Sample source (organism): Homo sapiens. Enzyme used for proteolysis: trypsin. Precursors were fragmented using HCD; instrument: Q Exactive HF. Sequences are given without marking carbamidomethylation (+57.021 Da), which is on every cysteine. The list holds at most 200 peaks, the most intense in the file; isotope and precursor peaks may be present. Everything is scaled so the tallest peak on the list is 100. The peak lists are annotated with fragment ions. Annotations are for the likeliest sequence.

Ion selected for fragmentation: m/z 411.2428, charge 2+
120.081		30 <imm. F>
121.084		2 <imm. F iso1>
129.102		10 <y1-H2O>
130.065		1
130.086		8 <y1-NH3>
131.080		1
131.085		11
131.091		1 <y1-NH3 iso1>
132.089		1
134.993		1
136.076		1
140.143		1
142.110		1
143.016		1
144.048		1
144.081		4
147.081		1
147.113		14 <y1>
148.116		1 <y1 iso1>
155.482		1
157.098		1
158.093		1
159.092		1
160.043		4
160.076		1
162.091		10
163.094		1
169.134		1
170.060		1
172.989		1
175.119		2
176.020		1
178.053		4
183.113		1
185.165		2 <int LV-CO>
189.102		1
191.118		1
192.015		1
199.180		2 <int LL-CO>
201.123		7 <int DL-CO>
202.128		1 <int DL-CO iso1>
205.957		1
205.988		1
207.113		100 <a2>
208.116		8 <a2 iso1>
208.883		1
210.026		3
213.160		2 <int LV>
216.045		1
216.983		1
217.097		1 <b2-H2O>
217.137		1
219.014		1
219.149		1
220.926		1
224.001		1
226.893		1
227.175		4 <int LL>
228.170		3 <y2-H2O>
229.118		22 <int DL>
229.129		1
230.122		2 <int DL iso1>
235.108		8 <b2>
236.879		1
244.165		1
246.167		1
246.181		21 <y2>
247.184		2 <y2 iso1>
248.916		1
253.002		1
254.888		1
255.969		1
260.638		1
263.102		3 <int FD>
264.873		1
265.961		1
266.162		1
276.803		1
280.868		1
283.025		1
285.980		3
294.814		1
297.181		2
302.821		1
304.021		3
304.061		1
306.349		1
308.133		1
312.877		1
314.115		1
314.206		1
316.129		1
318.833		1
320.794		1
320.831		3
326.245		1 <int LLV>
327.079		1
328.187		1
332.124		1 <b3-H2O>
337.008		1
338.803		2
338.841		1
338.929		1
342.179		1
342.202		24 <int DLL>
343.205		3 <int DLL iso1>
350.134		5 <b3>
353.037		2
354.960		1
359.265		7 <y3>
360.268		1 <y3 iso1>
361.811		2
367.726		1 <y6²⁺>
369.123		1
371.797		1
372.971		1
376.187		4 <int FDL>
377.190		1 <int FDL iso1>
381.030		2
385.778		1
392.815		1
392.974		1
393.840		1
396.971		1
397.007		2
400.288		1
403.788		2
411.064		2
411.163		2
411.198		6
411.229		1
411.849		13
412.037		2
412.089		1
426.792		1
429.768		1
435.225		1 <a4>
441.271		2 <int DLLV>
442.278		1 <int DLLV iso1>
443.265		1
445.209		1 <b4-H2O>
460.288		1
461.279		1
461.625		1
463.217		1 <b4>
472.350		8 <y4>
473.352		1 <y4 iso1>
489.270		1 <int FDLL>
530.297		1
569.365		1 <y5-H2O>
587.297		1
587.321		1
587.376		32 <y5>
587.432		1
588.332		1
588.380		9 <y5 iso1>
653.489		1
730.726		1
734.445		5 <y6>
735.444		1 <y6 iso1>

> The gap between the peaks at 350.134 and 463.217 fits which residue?
Gap of 113.083 observed, consistent with residue mass 113.084 for leucine or isoleucine (L/I).

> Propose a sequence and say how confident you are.
SFDLLVK - 0.99

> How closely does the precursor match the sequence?
The computed m/z is 411.2420; the error is therefore +1.9 ppm.

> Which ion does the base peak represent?
The peak at m/z 207.113 belongs to a2, i.e. the first 2 residues (SF), charge 1+, minus CO.